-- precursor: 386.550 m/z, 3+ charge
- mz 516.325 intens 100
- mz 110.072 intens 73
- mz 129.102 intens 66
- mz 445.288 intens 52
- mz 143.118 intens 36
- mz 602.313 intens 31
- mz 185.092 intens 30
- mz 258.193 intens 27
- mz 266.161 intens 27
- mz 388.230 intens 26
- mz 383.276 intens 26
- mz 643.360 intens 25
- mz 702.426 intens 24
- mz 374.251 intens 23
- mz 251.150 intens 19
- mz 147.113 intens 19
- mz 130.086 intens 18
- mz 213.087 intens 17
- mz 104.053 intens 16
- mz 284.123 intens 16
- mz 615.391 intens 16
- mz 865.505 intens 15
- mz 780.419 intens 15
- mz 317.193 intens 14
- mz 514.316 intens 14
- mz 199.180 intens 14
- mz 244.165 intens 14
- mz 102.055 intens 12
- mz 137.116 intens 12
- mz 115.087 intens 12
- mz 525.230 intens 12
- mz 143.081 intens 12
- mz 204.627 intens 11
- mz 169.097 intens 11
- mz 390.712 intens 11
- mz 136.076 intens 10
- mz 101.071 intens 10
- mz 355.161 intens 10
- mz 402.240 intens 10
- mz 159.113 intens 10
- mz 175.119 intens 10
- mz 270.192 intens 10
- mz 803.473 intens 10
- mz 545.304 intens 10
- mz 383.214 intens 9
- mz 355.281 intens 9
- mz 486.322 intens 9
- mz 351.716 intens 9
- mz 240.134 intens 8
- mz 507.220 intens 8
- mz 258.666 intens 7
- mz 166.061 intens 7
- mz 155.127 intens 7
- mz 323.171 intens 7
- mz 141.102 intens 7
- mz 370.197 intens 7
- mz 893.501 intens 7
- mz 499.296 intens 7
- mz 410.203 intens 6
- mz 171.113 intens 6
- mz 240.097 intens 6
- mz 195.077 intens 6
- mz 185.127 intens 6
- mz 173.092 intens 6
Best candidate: DPAATSVAAARK
Certainty: good, 90%
Modified residues: none | Bond coverage: 9 of 11 | From protein: Ubiquitin-conjugating enzyme E2 C (UBE2C, O00762) | Residues: 7-18 | Organism: Homo sapiens | Precursor neutral mass: 1156.628 Da | Order not shown by the fragments: D1-P2, A10-R11
Assigned peaks:
- mz 516.325 intens 100 "y5"
- mz 110.072 intens 73 "?"
- mz 129.102 intens 66 "y1-H2O"
- mz 445.288 intens 52 "y4"
- mz 143.118 intens 36 "?"
- mz 602.313 intens 31 "?"
- mz 185.092 intens 30 "a2"
- mz 258.193 intens 27 "?"
- mz 266.161 intens 27 "?"
- mz 388.230 intens 26 "?"
- mz 383.276 intens 26 "?"
- mz 643.360 intens 25 "?"
- mz 702.426 intens 24 "y7"
- mz 374.251 intens 23 "y3"
- mz 251.150 intens 19 "?"
- mz 147.113 intens 19 "y1"
- mz 130.086 intens 18 "y1-NH3"
- mz 213.087 intens 17 "b2"
- mz 104.053 intens 16 "?"
- mz 284.123 intens 16 "b3"
- mz 615.391 intens 16 "y6"
- mz 865.505 intens 15 "?"
- mz 780.419 intens 15 "?"
- mz 317.193 intens 14 "?"
- mz 514.316 intens 14 "?"
- mz 199.180 intens 14 "?"
- mz 244.165 intens 14 "?"
- mz 102.055 intens 12 "?"
- mz 137.116 intens 12 "?"
- mz 115.087 intens 12 "?"
- mz 525.230 intens 12 "b6-H2O"
- mz 143.081 intens 12 "?"
- mz 204.627 intens 11 "?"
- mz 169.097 intens 11 "?"
- mz 390.712 intens 11 "?"
- mz 136.076 intens 10 "?"
- mz 101.071 intens 10 "?"
- mz 355.161 intens 10 "b4"
- mz 402.240 intens 10 "y8 2+"
- mz 159.113 intens 10 "?"
- mz 175.119 intens 10 "?"
- mz 270.192 intens 10 "?"
- mz 803.473 intens 10 "y8"
- mz 545.304 intens 10 "?"
- mz 383.214 intens 9 "?"
- mz 355.281 intens 9 "?"
- mz 486.322 intens 9 "?"
- mz 351.716 intens 9 "y7 2+"
- mz 240.134 intens 8 "internal PAA"
- mz 507.220 intens 8 "?"
- mz 258.666 intens 7 "y5 2+"
- mz 166.061 intens 7 "?"
- mz 155.127 intens 7 "?"
- mz 323.171 intens 7 "?"
- mz 141.102 intens 7 "?"
- mz 370.197 intens 7 "?"
- mz 893.501 intens 7 "?"
- mz 499.296 intens 7 "y5-NH3"
- mz 410.203 intens 6 "?"
- mz 171.113 intens 6 "?"
- mz 240.097 intens 6 "?"
- mz 195.077 intens 6 "b2-H2O"
- mz 185.127 intens 6 "?"
- mz 173.092 intens 6 "?"

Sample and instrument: Sample organism: Homo sapiens. Experimental condition: strain: HEK293; material: cells; extract: total proteome; method: SILAC labelling; fraction: 04. The protein sample was treated with trypsin for digestion. The fragments were produced by HCD.